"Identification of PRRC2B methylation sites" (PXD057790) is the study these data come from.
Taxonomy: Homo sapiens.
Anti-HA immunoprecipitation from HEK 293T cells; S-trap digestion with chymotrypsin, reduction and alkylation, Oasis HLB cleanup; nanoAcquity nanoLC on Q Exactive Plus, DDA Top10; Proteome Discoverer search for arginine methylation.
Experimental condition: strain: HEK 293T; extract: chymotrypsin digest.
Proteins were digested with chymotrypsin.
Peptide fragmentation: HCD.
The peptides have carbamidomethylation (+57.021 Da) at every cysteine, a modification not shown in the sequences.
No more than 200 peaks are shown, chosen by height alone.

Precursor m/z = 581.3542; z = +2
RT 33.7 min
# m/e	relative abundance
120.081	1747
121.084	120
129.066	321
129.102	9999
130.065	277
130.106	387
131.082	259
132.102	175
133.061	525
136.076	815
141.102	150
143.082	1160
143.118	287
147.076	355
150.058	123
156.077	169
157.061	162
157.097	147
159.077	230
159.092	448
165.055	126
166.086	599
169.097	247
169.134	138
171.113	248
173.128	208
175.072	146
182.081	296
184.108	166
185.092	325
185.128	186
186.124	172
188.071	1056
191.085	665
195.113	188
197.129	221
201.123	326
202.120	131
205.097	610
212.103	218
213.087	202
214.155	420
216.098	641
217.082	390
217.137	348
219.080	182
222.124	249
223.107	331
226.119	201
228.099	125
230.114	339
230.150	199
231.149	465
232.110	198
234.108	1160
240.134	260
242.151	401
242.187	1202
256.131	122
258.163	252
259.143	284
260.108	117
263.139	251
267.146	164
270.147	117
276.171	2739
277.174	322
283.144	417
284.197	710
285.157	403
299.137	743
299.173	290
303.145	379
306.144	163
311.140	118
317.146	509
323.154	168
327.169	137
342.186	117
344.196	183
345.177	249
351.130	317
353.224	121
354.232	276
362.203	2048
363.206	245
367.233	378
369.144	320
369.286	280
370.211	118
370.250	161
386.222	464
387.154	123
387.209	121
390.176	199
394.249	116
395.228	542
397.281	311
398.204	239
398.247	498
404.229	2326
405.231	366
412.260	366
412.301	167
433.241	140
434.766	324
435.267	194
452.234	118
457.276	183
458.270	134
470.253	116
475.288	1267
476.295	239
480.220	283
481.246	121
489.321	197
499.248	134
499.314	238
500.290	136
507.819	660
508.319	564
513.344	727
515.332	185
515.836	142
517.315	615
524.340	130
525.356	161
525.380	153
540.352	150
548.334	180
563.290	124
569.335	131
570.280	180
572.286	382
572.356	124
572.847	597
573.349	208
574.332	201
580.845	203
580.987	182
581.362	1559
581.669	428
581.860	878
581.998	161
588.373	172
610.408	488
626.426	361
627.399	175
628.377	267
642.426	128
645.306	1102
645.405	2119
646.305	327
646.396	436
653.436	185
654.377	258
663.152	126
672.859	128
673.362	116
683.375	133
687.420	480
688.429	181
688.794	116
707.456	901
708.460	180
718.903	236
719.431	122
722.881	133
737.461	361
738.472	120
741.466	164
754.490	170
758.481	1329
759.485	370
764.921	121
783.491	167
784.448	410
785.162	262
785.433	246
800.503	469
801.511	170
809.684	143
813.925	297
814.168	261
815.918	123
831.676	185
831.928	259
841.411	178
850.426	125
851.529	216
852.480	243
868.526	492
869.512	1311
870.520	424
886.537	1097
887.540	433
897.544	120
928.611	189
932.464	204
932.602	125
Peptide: FKQIGIIKTN
Conf.: 99%
Not ruled out: none
Chemical formula: C54H92N14O14
Calculated monoisotopic mass: 1160.6917 Da
Bonds covered: 9 of 9
Order taken from the database: none
Peak annotations: 120.081 is Imm-F; 121.084 is Imm-F iso1; 133.061 is y1; 216.098 is y2-H2O; 217.082 is y2-NH3; 234.108 is y2; 258.163 is b2-H2O; 259.143 is b2-NH3; 276.171 is b2; 277.174 is b2 iso1; 284.197 is internal IGI; 299.173 is internal QIG; 344.196 is y3-H2O; 345.177 is y3-NH3; 362.203 is y3; 363.206 is y3 iso1; 386.222 is b3-H2O; 397.281 is internal IGII; 404.229 is b3; 405.231 is b3 iso1; 434.766 is y8-H2O^2; 435.267 is y8-H2O^2 iso1; 457.276 is y4-H2O; 475.288 is y4; 476.295 is y4 iso1; 489.321 is a4; 500.290 is b4-NH3; 507.819 is y9^2; 508.319 is y9^2 iso1; 515.332 is b9^2; 515.836 is b9^2 iso1; 517.315 is b4; 574.332 is b5; 588.373 is y5; 687.420 is b6; 688.429 is b6 iso1; 758.481 is y7; 759.485 is y7 iso1; 800.503 is b7; 801.511 is b7 iso1; 868.526 is y8-H2O; 869.512 is y8-NH3; 870.520 is y8-NH3 iso1; 886.537 is y8; 887.540 is y8 iso1